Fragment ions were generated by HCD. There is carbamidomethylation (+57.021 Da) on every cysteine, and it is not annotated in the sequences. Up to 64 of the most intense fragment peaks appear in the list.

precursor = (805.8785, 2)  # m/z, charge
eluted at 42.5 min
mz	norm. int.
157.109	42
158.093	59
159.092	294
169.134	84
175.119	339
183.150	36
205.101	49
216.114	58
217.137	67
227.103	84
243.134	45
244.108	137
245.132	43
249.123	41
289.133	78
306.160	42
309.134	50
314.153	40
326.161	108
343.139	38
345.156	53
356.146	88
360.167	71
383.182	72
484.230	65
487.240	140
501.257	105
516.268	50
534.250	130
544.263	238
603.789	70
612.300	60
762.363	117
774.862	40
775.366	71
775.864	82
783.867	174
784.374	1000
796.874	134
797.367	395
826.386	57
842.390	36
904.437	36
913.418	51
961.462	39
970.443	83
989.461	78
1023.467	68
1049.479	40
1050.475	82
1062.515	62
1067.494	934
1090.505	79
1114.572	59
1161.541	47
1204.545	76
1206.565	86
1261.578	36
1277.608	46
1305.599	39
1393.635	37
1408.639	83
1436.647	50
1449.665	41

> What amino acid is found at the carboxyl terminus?
R (arginine).

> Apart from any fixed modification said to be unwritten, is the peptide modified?
Yes. Modification entry: carbamylation on the N-terminus.

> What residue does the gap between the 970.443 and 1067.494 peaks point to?
A difference of 97.051 is observed; it matches proline (P), residue mass 97.053.

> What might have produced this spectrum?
{"[Carbamyl]-TGWRPGSGFTNTMR": "firm"}

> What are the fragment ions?
y1-H2O: 157.109
y1-NH3: 158.093
Imm-W: 159.092
y1: 175.119
int GW-CO: 216.114
int GW: 244.108
int FT: 249.123
y2-NH3: 289.133
y2: 306.160
a3: 360.167
a4: 516.268
y10^2: 534.250
b4: 544.263
y11-NH3^2: 603.789
y11^2: 612.300
p-H2O^2: 796.874
p-NH3^2: 797.367
y7: 826.386
b8: 842.390
y8: 913.418
a9: 961.462
y9: 970.443
b9: 989.461
y10-H2O: 1049.479
y10-NH3: 1050.475
a10: 1062.515
y10: 1067.494
b10: 1090.505
b11: 1204.545
y11-NH3: 1206.565
a12: 1277.608
b12: 1305.599
a13: 1408.639
b13: 1436.647
y13-NH3: 1449.665

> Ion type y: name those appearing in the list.
y1, y2, y7, y8, y9, y10 and y11.

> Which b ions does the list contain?
b4, b8, b9, b10, b11, b12 and b13.